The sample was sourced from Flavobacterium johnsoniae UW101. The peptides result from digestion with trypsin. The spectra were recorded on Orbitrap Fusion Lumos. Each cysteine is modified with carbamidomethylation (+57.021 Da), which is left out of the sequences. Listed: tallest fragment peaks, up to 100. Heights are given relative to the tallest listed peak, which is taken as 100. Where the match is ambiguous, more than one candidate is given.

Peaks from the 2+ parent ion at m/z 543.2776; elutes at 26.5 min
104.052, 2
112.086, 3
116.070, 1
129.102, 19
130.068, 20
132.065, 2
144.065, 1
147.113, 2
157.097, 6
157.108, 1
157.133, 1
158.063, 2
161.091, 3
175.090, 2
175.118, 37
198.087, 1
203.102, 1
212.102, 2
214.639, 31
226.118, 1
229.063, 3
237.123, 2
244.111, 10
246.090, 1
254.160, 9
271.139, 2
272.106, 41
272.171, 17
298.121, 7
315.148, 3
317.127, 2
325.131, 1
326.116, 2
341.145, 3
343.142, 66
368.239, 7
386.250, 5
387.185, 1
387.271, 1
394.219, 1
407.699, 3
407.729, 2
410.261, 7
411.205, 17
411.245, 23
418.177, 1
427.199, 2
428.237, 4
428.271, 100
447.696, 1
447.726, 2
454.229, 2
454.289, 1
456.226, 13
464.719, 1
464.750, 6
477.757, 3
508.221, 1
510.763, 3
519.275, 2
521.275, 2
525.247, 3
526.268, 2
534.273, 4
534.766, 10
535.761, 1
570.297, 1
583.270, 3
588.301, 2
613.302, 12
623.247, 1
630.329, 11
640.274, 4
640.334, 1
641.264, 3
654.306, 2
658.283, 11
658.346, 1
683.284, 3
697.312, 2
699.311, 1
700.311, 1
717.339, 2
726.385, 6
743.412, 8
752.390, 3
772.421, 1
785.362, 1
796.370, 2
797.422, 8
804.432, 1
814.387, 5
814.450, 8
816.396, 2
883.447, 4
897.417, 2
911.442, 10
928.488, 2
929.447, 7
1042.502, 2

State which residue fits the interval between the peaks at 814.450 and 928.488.
A difference of 114.038 is observed; it matches asparagine (N), residue mass 114.043.

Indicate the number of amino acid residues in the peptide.
9 residues.

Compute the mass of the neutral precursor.
Result 1084.541 Da; calc: (m/z − 1.00728) × 2.

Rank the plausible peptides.
[Delta:H(2)C(2)]-MNALSDPRR
Confidence: highly likely

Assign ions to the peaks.
mz,ion
104.05,imm M
112.09,imm R-NH3
130.07,a1
157.11,y1-H2O
158.06,b1
175.12,y1
244.11,a2
254.16,int(PR)
272.11,b2
315.15,a3
325.13,b3-H2O
326.12,b3-NH3
343.14,b3
387.19,int(ALSD)
407.73,y7++
410.26,y3-H2O
411.25,y3-NH3
428.27,y3
456.23,b4
464.75,y8++
525.25,b5-H2O
526.27,y4-NH3
534.27,precursor-H2O++
534.77,precursor-NH3++
613.30,y5-NH3
630.33,y5
640.27,b6-H2O
641.26,b6-NH3
658.28,b6
726.39,y6-NH3
743.41,y6
797.42,y7-NH3
814.45,y7
883.45,a8
911.44,b8
928.49,y8

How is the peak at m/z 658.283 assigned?
Peak m/z 658.283 -> b6: the first 6 residues (MNALSD), charge 1+.